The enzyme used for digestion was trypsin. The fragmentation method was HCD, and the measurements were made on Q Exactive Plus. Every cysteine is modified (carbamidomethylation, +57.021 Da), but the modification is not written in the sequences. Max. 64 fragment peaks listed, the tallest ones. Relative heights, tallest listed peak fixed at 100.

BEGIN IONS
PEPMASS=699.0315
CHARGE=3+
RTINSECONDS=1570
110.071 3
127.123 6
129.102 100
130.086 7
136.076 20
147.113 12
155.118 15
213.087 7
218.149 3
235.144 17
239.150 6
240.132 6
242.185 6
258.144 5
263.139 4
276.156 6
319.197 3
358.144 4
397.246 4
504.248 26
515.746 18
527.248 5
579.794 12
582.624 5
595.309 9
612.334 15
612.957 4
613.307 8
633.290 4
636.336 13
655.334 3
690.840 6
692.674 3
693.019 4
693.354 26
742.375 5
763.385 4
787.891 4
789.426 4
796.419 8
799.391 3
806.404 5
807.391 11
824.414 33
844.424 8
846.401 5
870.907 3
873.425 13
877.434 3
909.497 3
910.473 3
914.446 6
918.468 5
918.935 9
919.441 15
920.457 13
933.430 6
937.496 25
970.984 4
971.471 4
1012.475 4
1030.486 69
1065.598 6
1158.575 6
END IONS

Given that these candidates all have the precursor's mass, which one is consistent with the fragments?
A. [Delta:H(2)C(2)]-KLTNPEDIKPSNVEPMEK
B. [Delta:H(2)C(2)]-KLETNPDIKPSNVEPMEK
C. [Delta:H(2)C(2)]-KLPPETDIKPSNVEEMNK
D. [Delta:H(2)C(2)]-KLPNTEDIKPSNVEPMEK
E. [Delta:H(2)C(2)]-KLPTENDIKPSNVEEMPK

B. b and y ions that find a matching peak: 19 for A, 23 for B, 4 for C, 19 for D and 17 for E.

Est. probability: 90%
Fragment matches: {"127.123": "a1", "129.102": "y1-H2O", "130.086": "y1-NH3", "147.113": "y1", "155.118": "b1", "213.087": "int PD", "242.185": "int IK", "258.144": "y2-H2O", "276.156": "y2", "358.144": "int EPM", "397.246": "b3", "504.248": "y4", "515.746": "y9 2+", "527.248": "int PSNVE", "579.794": "y10 2+", "595.309": "b5-NH3", "612.334": "b5", "633.290": "y5", "636.336": "y11 2+", "693.019": "prec-H2O 3+", "693.354": "prec-NH3 3+", "742.375": "y13 2+", "796.419": "b14 2+", "799.391": "y14 2+", "806.404": "b7-H2O", "807.391": "b7-NH3", "824.414": "b7", "846.401": "y7", "909.497": "a8", "910.473": "b16 2+", "914.446": "y16 2+", "933.430": "y8", "937.496": "b8", "970.984": "y17 2+", "1012.475": "y9-H2O", "1030.486": "y9", "1065.598": "b9", "1158.575": "y10"}